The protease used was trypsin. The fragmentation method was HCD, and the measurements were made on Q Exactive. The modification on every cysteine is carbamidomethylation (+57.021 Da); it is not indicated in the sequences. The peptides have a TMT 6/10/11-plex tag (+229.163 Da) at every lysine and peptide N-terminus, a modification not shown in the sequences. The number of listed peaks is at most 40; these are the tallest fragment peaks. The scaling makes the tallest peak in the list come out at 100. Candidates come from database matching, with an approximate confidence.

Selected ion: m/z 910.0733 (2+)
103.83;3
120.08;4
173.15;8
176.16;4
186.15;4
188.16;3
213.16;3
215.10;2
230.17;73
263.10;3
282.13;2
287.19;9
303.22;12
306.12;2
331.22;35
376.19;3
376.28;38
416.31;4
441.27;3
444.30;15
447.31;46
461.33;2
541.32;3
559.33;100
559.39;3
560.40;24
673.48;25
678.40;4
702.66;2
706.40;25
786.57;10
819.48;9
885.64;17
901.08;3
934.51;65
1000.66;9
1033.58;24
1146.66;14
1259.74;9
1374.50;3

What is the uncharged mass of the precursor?
1818.132 Da, calculated as (m/z − 1.00728) × 2.

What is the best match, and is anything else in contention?
TLDFIDVLLLAK (99%)

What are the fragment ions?
ion	m/z
immonium F	120.08
internal-VL	213.16
internal-DV	215.10
intact tag	230.17
internal-DF	263.10
a1	303.22
b1	331.22
internal-LDF	376.19
y1	376.28
a2	416.31
internal-IDVL	441.27
b2	444.30
y2	447.31
b3-H2O	541.32
b3	559.33
y3	560.40
y4	673.48
a4	678.40
b4	706.40
y5	786.57
b5	819.48
y6	885.64
b6	934.51
y7	1000.66
b7	1033.58
b8	1146.66
b9	1259.74

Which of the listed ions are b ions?
b1, b2, b3, b4, b5, b6, b7, b8 and b9.